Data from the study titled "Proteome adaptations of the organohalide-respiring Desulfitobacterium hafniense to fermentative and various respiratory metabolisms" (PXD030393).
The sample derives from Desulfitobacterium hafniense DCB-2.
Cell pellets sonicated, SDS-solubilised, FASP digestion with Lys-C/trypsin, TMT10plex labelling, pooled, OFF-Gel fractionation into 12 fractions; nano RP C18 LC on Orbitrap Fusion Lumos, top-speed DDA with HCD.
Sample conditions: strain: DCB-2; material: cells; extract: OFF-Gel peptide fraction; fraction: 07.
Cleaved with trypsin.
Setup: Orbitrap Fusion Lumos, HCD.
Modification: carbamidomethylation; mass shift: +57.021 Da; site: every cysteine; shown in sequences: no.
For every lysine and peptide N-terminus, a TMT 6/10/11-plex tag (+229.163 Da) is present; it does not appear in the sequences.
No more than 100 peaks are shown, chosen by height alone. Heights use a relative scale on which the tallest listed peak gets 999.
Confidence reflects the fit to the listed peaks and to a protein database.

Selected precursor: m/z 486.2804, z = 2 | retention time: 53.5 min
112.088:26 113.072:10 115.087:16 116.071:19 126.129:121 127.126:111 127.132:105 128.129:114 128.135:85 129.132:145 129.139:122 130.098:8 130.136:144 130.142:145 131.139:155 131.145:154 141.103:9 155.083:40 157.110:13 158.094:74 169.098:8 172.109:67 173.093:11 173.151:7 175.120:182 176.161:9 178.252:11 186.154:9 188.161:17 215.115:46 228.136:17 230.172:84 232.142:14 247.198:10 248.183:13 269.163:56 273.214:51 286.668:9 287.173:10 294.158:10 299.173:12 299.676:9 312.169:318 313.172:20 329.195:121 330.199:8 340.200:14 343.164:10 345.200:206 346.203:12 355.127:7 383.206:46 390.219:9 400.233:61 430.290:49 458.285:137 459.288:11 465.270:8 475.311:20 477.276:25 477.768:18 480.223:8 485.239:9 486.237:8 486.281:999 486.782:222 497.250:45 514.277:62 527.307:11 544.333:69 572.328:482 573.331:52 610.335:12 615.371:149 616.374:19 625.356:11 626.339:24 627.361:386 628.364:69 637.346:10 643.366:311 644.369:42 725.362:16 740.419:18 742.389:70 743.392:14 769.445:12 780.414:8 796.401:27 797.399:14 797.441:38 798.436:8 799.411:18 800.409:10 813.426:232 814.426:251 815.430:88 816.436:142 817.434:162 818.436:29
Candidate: DLNAPGR
Confidence: 99%
Competing matches: n/a
Elemental formula: C38[13C]4H71N12[15N]O13
Precursor mass error: +6.5 ppm
Backbone bonds with an ion: 6 of 6
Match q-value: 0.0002
Species: Desulfitobacterium hafniense
Precursor neutral mass: 970.546 Da
Explained peaks:
- y1 +R, 175.120
- y2 +G, 232.142
- y3 +P, 329.195
- y4 +A, 400.233
- y5 +N, 514.277
- y6 +L, 627.361
- b1 +D, 345.200
- b2 +L, 458.285
- b3 +N, 572.328
- b4 +A, 643.366
- b5 +P, 740.419
- b6 +G, 797.441
- y1-18, 157.110
- y1-17, 158.094
- y2-17, 215.115
- y3-17, 312.169
- y4-17, 383.206
- y5-17, 497.250
- y6-17, 610.335
- b4-18, 625.356
- b4-17, 626.339
- b6-17, 780.414
- a2, 430.290
- a3, 544.333
- a4, 615.371
- a6, 769.445
- parent-18^2, 477.276
- parent-17^2, 477.768
- parent^2, 486.281
- int. AP-28, 141.103
- int. PG, 155.083
- int. AP, 169.098
- int. LN, 228.136
- int. LNA, 299.173
- imm R-17, 112.088
- intact tag, 230.172
- reporter ion, 126.129
- reporter ion, 127.126
- reporter ion, 127.132
- reporter ion, 128.129
- reporter ion, 128.135
- reporter ion, 129.132
- reporter ion, 129.139
- reporter ion, 130.136
- reporter ion, 130.142
- reporter ion, 131.139
- reporter ion, 131.145
- y3-17 13C, 313.172
- y3 13C, 330.199
- b1 13C, 346.203
- b2 13C, 459.288
- parent^2 13C, 486.782
- b3 13C, 573.331
- a4 13C, 616.374
- y6 13C, 628.364
- b4 13C, 644.369